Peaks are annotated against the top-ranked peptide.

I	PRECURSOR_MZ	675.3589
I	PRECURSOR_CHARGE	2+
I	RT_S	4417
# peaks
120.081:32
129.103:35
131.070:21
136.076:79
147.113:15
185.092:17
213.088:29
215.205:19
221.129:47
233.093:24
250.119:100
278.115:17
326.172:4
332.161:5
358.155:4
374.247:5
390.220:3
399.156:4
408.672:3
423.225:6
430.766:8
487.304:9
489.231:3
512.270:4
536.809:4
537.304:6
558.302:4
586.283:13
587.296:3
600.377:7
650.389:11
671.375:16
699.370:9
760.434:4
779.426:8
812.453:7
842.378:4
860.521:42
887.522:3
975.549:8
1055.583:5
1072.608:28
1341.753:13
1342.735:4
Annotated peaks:
mz,ion
129.103,y1-H2O
136.076,imm. Y
147.113,y1
185.092,int. PD-CO
213.088,int. PD
250.119,a2
278.115,b2
326.172,int. DPL
374.247,y3
423.225,int. PDPL
430.766,y7(2+)
536.809,y9(2+)
600.377,int. PLYIL
650.389,y5
699.370,int. PDPLYI
860.521,y7
975.549,y8
1055.583,y9-NH3
1072.608,y9
Matches:
1. NYPDPLYILNK	confident, 98%
PTMs: none
Molecular formula: C64H96N14O18
Matched intensity: 62%
Bond coverage: 6 of 10
Species: Plasmodium falciparum
Measured neutral mass: 1348.703 Da
Stretches of unproven order: N1-Y2, P5-L6, Y7-I8, L9-N10

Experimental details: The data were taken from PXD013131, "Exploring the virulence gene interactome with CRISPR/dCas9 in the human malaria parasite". Sample: Plasmodium falciparum 3D7. Conditions of this sample: strain: 3D7. Protease used: trypsin. Spectra were acquired by HCD fragmentation; the instrument was Q Exactive HF-X.